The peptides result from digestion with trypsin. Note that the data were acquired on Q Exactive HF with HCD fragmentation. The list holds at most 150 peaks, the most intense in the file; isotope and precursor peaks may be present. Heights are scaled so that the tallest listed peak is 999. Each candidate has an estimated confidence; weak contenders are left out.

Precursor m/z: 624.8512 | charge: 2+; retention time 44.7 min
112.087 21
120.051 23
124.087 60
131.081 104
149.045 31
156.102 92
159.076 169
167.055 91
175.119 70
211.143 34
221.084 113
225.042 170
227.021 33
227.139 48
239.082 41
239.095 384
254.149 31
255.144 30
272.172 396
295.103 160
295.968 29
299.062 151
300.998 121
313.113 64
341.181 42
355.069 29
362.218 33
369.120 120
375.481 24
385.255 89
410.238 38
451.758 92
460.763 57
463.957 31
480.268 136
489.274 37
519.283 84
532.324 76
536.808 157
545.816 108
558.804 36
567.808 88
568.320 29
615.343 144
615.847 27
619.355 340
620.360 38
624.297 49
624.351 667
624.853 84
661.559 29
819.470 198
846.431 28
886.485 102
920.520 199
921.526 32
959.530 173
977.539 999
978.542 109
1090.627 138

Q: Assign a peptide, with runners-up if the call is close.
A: {"SAIGTK(+72.02)SFIPR": 0.90}

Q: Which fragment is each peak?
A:
- imm. R-NH3, 112.087
- a2, 131.081
- b2, 159.076
- y1, 175.119
- internal IP, 211.143
- b3-H2O, 254.149
- y2-NH3, 255.144
- y2, 272.172
- y3, 385.255
- y6++, 410.238
- y7-H2O++, 451.758
- y7++, 460.763
- b9-H2O++, 480.268
- y4, 532.324
- y9-H2O++, 536.808
- y9++, 545.816
- y5, 619.355
- y5 13C, 620.360
- precursor++, 624.853
- y6, 819.470
- b8-H2O, 846.431
- y7, 920.520
- y7 13C, 921.526
- y9, 1090.627

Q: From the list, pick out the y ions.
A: y1, y2, y3, y4, y5, y6, y7 and y9.